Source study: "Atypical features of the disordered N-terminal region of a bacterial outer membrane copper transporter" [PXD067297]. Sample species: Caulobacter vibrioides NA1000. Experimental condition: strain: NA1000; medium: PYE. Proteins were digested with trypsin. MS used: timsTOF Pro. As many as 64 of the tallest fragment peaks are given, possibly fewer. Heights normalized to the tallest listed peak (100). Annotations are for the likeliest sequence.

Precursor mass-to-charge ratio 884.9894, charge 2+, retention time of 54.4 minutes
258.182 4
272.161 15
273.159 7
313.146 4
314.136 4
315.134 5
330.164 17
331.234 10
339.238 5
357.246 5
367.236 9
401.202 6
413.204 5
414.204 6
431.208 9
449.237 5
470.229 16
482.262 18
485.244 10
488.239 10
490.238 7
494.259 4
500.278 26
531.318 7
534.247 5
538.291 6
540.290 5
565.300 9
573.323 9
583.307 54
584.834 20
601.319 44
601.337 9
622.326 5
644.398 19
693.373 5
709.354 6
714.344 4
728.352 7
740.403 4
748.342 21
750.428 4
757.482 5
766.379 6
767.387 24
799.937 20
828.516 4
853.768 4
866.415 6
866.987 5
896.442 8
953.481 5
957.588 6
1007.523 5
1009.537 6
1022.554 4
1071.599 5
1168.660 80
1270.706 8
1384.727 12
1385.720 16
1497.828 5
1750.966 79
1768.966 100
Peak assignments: y3 (331.234) | y5 (531.318) | y6 (644.398) | y7 (757.482) | y8 (828.516) | y11 (1071.599) | y12 (1168.660) | y12^2 (584.834) | y14 (1384.727) | y15 (1497.828) | y16^2 (799.937) | b3 (272.161) | b5 (500.278) | b6 (601.319) | y15-18^2 (740.403) | b4-18 (367.236) | b5-18 (482.262) | b6-18 (583.307) | b9-18 (866.415) | a6 (573.323) | parent (1768.966) | int(DTP) (314.136) | int(TID) (330.164) | int(ATID) (401.202) | y14 isotope (1385.720)
Call: VATIDTPDAGAILAELAK
Estimated probability: 99%
Other candidates: none close
Modified residues: none | Calculated monoisotopic mass: 1767.9618 Da | Precursor mass error: +1.4 ppm | Bond coverage: 11 of 17 | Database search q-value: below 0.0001 | Protein: Hydroxyacylglutathione hydrolase (gloB, A0A0H3C4Z8) | Protein positions: 27-44 | Species: Caulobacter vibrioides | Order taken from the database: V1-A2, D8-G10, A14-E15, L16-K18